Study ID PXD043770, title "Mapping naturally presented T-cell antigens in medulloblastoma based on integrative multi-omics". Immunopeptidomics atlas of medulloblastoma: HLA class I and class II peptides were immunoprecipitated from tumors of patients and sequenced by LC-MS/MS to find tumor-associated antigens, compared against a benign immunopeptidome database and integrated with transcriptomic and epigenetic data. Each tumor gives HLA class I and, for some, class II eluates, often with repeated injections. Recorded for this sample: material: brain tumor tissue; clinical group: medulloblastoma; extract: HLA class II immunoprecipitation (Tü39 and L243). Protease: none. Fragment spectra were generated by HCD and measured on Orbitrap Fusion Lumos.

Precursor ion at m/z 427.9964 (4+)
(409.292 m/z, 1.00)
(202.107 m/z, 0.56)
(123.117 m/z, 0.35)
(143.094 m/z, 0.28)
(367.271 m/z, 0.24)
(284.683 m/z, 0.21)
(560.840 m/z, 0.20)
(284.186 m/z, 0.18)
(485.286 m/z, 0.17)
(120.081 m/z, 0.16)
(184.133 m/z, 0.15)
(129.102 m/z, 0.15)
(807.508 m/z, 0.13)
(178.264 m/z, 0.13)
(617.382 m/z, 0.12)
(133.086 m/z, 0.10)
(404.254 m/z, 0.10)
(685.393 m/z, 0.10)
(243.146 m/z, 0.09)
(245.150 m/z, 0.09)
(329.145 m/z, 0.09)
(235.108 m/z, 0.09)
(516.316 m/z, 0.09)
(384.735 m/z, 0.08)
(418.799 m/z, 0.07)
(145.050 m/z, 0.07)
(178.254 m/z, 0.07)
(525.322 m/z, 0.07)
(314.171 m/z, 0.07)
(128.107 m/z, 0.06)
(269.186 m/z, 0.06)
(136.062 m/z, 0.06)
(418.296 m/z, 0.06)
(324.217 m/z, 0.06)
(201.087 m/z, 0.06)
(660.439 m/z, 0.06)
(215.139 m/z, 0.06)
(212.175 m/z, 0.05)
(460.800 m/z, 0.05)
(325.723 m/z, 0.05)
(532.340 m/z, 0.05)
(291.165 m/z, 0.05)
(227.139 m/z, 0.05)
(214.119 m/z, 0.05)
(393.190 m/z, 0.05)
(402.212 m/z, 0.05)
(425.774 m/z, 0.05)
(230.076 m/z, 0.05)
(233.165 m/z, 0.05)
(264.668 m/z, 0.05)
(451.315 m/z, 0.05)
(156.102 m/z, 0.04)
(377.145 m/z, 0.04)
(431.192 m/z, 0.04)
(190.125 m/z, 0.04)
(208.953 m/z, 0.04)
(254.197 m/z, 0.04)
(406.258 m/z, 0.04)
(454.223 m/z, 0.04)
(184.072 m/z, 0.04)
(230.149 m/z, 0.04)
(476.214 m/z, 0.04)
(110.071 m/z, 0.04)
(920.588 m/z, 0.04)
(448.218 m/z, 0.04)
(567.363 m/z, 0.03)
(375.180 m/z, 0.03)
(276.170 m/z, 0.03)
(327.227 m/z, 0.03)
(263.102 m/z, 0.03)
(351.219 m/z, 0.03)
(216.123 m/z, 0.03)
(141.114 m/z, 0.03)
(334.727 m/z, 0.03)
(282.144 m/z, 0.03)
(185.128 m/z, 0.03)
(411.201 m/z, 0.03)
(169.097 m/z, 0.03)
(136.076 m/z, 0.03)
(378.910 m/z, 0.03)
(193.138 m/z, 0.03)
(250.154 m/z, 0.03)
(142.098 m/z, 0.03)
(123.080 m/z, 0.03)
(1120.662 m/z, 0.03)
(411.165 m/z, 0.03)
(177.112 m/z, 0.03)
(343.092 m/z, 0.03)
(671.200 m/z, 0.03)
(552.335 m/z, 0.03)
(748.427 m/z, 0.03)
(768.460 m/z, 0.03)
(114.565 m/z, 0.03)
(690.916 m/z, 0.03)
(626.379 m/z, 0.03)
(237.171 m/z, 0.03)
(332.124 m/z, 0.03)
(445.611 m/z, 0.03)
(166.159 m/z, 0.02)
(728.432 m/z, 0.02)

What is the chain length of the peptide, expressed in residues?
The peptide is 15 residues long.

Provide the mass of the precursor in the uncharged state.
In daltons, 1707.956, from (m/z − 1.00728) × 4.

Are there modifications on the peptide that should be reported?
No, there is none to report.

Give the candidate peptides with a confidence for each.
VNDFLAEIFKKIGSK (secure, 99%)

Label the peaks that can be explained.
560.84 y10++, 120.08 Imm-F, 129.10 y1-H2O, 807.51 y7, 617.38 y11++, 404.25 y4, 329.15 b3, 516.32 y9-H2O++, 525.32 y9++, 660.44 y6, 460.80 y8++, 532.34 y5, 291.17 y3, 214.12 b2, 476.21 b4, 920.59 y8, 448.22 a4, 1120.66 y10, 748.43 y13++, 690.92 y12++

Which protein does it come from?
Cytoskeleton-associated protein 5 (CKAP5, Q14008), residues 1829 to 1843.

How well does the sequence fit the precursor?
The calculated value is m/z 427.9963, and the resulting error is +0.3 ppm.

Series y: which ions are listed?
y3, y4, y5, y6, y7, y8, y9, y10, y11, y12 and y13.